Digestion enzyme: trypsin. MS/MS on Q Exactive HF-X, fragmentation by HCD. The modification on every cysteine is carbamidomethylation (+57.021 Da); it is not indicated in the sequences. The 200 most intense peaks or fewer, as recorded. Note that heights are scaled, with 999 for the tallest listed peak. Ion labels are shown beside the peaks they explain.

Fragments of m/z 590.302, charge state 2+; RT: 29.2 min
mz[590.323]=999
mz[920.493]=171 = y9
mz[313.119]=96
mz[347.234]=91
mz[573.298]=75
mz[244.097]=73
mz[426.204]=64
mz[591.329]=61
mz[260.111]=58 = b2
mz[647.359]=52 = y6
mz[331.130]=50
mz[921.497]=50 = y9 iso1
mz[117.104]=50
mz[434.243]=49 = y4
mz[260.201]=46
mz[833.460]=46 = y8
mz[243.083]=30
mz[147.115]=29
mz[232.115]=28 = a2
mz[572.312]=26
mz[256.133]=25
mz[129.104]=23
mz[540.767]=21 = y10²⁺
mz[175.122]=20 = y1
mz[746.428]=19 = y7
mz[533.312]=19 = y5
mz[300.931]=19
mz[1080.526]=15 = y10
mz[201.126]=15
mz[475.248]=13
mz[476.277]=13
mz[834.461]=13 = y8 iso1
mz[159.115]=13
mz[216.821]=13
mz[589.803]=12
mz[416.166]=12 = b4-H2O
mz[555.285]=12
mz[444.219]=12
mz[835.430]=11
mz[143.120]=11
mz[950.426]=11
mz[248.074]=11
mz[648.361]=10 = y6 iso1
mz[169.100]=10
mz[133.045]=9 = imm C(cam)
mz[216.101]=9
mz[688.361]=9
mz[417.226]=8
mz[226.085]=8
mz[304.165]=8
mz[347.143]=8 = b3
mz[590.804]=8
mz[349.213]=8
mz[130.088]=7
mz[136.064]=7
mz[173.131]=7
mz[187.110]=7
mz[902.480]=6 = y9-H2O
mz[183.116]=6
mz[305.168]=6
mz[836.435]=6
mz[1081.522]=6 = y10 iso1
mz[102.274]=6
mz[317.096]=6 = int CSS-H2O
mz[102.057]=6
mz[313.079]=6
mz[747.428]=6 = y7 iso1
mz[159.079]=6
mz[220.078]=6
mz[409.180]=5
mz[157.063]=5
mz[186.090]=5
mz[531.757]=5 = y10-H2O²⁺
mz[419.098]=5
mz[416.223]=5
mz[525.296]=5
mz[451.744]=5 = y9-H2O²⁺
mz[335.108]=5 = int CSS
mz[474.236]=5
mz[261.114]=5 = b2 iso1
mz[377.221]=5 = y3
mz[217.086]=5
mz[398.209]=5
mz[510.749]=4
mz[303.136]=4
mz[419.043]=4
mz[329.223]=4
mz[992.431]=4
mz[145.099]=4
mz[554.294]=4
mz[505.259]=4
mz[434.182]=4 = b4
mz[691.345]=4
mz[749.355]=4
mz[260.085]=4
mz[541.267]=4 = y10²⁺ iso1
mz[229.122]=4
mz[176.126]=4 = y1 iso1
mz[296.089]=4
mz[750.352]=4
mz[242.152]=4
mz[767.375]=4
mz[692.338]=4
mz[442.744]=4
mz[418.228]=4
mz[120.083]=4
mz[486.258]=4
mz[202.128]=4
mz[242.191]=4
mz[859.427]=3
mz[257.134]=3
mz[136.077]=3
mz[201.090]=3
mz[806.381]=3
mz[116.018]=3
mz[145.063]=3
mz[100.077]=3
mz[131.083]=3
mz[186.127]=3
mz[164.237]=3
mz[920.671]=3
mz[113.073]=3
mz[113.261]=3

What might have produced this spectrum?
1. VCSSVNVGTTR | 0.99

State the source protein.
UPF0210 protein BTBSAS_10170 (BTBSAS_10170, A0A1D2KX52, Brochothrix thermosphacta), residues 143 to 153.

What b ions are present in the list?
b2, b3 and b4.

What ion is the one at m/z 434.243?
m/z 434.243, ion y4, the last 4 residues (GTTR), charge 1+.